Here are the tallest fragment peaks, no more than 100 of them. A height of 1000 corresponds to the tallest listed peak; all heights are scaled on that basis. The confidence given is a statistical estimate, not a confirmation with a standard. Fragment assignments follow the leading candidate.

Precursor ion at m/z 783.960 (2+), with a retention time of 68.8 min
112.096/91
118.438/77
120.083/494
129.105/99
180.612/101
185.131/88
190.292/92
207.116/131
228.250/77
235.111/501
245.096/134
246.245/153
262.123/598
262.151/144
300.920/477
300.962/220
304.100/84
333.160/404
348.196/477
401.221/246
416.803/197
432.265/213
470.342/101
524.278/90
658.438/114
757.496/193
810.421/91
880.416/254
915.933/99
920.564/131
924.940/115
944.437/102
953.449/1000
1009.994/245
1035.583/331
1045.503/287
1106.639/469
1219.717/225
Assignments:
  235.111 b2
  120.083 imm(F)
  348.196 b3
  1106.639 y10
  1035.583 y9
  1219.717 y11
  432.265 y4
  757.496 y7
  262.151 y2
  920.564 y8
  207.116 a2
  658.438 y6
  810.421 b7
Interpretation: SFLLADYVILGISR 0.99
Elemental formula: C74H119N17O20; Explained intensity: 39%; Backbone bonds with an ion: 9 of 13; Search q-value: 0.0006; From protein: Putative pyruvate, phosphate dikinase regulatory protein (RAK27_04900, A0AAW9K2M5); Observed mass: 1565.905 Da; Residues whose order the peaks leave open: S1-F2, G11-I12, S13-R14

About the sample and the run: Enzyme: trypsin. Instrument used: Q Exactive HF-X. Fragmentation used: HCD.